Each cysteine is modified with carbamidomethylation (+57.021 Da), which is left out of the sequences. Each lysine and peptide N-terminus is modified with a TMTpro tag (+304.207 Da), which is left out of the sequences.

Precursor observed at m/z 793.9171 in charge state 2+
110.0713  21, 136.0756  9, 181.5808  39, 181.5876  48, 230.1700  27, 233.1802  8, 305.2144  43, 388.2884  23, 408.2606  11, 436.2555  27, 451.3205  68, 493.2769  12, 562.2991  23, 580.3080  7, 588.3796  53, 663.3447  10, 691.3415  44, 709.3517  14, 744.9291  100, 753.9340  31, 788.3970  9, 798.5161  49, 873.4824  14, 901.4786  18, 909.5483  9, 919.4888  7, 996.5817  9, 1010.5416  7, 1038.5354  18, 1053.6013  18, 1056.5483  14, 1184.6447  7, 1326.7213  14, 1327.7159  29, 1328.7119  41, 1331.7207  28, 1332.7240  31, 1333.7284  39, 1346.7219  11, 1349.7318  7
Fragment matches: {"451.3205": "y(1)+", "588.3796": "y(2)+", "798.5161": "y(4)+", "436.2555": "b(1)+", "493.2769": "b(2)+", "909.5483": "y(5)-H2O+", "996.5817": "y(6)-H3PO4+", "1053.6013": "y(7)-H3PO4+", "562.2991": "b(3)-H3PO4+", "691.3415": "b(4)-H3PO4+", "788.3970": "b(5)-H3PO4+", "901.4786": "b(6)-H3PO4+", "1038.5354": "b(7)-H3PO4+", "408.2606": "a(1)+", "744.9291": "prec-H3PO4++", "110.0713": "imm(H)", "305.2144": "cleaved tag"}
Proposed sequence: MGS[+79.9663]EPIHK [confident]
Precursor mass error: +0.7 ppm
Backbone bonds with an ion: 5 of 7
Source protein: Regulator of chromosome condensation, putative (PF3D7_0418600, Q8I1Q1)
Location: 1686-1693
Protein's organism: Plasmodium falciparum
Order taken from the database: S3-E4, P5-I6

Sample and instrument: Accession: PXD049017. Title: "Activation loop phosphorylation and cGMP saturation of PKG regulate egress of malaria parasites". Sample source (organism): Plasmodium falciparum 3D7. The study examines how stimulation loop phosphorylation (T695) and cGMP binding regulate the Plasmodium falciparum cGMP-dependent protein kinase PKG during egress. Schizonts from a PKG-GFP control line and rapamycin-treated T695A and T695E mutant lines were synchronised with compound 2, released for 15 minutes, and profiled by TMTpro 18-plex phosphoproteomics. All conditions are mixed in each run. Recorded for this sample: strain: 3D7; material: schizonts; treatment: compound 2 for 2 h then washout for 15 min; extract: phosphopeptides (SMOAC TiO2 and Fe-NTA), high pH reversed-phase fraction; tmt mix: PKG-GFP control, pkg T695A and pkg T695E lines (rapamycin treated), 3 biological x 2 technical replicates; fraction: 4. The proteins underwent trypsin digestion. For these measurements the instrument was Orbitrap Eclipse and fragmentation was done by HCD.